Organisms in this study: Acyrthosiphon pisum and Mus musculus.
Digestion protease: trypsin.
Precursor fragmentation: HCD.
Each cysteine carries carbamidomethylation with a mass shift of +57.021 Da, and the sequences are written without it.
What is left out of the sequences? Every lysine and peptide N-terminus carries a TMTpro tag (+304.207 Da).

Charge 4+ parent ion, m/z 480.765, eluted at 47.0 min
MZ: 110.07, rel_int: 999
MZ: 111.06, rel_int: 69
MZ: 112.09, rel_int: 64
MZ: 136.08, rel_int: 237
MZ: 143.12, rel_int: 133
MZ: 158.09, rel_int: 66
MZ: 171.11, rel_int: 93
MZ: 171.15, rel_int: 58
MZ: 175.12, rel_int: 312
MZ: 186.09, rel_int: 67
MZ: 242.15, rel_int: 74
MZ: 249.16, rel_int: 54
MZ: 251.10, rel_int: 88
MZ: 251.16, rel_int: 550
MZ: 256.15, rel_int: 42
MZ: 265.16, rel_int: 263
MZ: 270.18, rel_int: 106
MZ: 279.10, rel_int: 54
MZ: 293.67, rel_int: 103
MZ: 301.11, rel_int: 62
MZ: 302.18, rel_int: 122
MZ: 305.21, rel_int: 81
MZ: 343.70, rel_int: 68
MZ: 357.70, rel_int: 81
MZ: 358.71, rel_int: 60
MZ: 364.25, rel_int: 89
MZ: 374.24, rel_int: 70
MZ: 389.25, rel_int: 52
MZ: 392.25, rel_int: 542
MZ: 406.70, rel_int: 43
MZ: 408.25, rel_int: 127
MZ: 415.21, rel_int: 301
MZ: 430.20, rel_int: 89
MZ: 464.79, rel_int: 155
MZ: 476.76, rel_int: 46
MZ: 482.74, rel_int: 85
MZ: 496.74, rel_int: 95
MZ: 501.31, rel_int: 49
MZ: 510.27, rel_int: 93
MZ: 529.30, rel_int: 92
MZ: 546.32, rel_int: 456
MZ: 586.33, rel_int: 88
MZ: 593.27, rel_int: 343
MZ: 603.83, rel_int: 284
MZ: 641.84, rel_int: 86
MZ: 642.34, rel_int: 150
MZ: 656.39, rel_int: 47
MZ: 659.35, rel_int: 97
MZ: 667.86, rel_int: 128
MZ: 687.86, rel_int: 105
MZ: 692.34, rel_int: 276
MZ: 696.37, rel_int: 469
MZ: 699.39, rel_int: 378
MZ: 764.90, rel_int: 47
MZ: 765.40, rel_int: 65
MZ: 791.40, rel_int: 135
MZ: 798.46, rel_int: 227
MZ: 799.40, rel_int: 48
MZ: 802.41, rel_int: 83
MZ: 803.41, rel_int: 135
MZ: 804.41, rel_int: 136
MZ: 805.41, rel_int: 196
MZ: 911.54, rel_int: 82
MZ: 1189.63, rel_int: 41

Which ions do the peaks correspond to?
mz,ion
110.07,imm. H
392.25,b1
696.37,y12²⁺
546.32,y9²⁺
699.39,y6-NH3
175.12,y1
415.21,b5²⁺
603.83,y10²⁺
265.16,b2²⁺
136.08,imm. Y
798.46,y7-NH3
464.79,y8²⁺
667.86,y11²⁺
408.25,y7²⁺
270.18,LVG internal
687.86,y12-NH3²⁺
293.67,b3²⁺
659.35,y11-NH3²⁺
496.74,b6²⁺
510.27,y13³⁺
529.30,b2
364.25,a1
586.33,b3
251.10,DY-CO internal
911.54,y8-NH3
357.70,b4²⁺
305.21,cleaved tag
186.09,GQ internal
158.09,y1-NH3
765.40,y13²⁺ 13C
112.09,imm. R-NH3
301.11,GQD internal
358.71,y6²⁺
279.10,DY internal
389.25,y3
501.31,a2
764.90,y13²⁺
406.70,b5-NH3²⁺
256.15,b2-H2O²⁺
1189.63,y10-NH3

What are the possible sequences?
SHGQDYLVGNRLTR
Match probability: 99%

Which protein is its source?
Glutathione S-transferase A1 (Gsta1, P13745, Mus musculus), residues 142 to 155 (shared; other genes: 2).

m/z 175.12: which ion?
m/z 175.12 = y1; the last residue (R), charge 1+.

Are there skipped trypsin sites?
Missed after R11; count 1.